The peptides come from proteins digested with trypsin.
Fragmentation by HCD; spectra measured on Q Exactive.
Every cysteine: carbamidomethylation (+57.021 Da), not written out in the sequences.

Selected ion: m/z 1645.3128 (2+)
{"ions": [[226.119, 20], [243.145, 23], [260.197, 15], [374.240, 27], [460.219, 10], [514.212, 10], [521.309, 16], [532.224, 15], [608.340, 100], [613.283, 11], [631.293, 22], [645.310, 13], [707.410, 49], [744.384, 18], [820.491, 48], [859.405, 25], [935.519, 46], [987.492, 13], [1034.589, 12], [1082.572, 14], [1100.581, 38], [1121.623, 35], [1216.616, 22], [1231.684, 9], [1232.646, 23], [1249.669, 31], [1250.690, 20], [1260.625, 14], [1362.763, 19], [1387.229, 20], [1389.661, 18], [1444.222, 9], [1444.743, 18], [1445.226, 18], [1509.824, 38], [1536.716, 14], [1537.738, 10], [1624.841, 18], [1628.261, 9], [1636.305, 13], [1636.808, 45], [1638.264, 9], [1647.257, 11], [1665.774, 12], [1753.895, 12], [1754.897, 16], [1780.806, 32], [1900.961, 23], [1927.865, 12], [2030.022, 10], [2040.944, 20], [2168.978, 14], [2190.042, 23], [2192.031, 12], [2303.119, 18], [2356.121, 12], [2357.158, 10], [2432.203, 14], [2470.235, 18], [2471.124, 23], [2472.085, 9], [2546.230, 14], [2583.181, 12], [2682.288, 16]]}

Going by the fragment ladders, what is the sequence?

The 2+ precursor at m/z 1645.3128 corresponds to a neutral mass of 3288.611 Da.

y ladder from the C-terminus, baseline water + proton = 19.018:
y2 260.197: +241.179 = a gap (could be K + L/I, in either order)
y3 374.240: +114.043 = N
y4 521.309: +147.069 = F
y5 608.340: +87.031 = S
y6 707.410: +99.070 = V
y7 820.491: +113.081 = L/I
y8 935.519: +115.028 = D
y9 1034.589: +99.070 = V
y10 1121.623: +87.034 = S
y11 1249.669: +128.046 = Q
y12 1362.763: +113.094 = L/I
y13 1509.824: +147.061 = F
y14 1624.841: +115.017 = D
y15 1753.895: +129.054 = E
y16 1900.961: +147.066 = F
y17 2030.022: +129.061 = E
y18 2190.042: +160.020 = C(+57.02)
y19 2303.119: +113.077 = L/I
y21 2546.230: +243.111 = a gap (could be D + K, or G + W, in either order)
Remaining mass between the last y ion and MH+: 743.39 = a gap, left open

b ions: N-terminus first, starting mass one proton (1.007):
b(n) 631.293: +630.286 = a gap, left open
b(n) 744.384: +113.091 = L/I
b(n) 859.405: +115.021 = D
b(n) 987.492: +128.087 = K
b(n) 1100.581: +113.089 = L/I
b(n) 1260.625: +160.044 = C(+57.02)
b(n) 1389.661: +129.036 = E
b(n) 1536.716: +147.055 = F
b(n) 1665.774: +129.058 = E
b(n) 1780.806: +115.032 = D
b(n) 1927.865: +147.059 = F
b(n) 2040.944: +113.079 = L/I
b(n) 2682.288: +641.344 = a gap, left open

Putting the steps together: <gap 630.286>LDKLCEFEDFLQSVDLVSFN<gap 241.179>. This is not a full sequence. Leu and Ile weigh the same, so both are written L.

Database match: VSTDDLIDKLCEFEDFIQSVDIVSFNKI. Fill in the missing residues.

The gap of 630.286 is VSTDDL, calculated 630.286.
The gap of 241.179 is KI, calculated 241.179.
Total: 3288.611 Da calculated, 3288.611 Da from the precursor.

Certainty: 99%
Peaks accounted for: 243.145 is int(NK), 260.197 is y2, 374.240 is y3, 521.309 is y4, 608.340 is y5, 613.283 is b6-H2O, 631.293 is b6, 707.410 is y6, 744.384 is b7, 820.491 is y7, 859.405 is b8, 935.519 is y8, 987.492 is b9, 1034.589 is y9, 1082.572 is b10-H2O, 1100.581 is b10, 1121.623 is y10, 1231.684 is y11-H2O, 1232.646 is y11-NH3, 1249.669 is y11, 1260.625 is b11, 1362.763 is y12, 1389.661 is b12, 1444.222 is y24++, 1509.824 is y13, 1536.716 is b13, 1624.841 is y14, 1636.305 is p-H2O++, 1636.808 is p-NH3++, 1665.774 is b14, 1753.895 is y15, 1754.897 is y15 M+1, 1780.806 is b15, 1900.961 is y16, 1927.865 is b16, 2030.022 is y17, 2040.944 is b17, 2168.978 is b18, 2190.042 is y18, 2303.119 is y19, 2546.230 is y21, 2583.181 is b22, 2682.288 is b23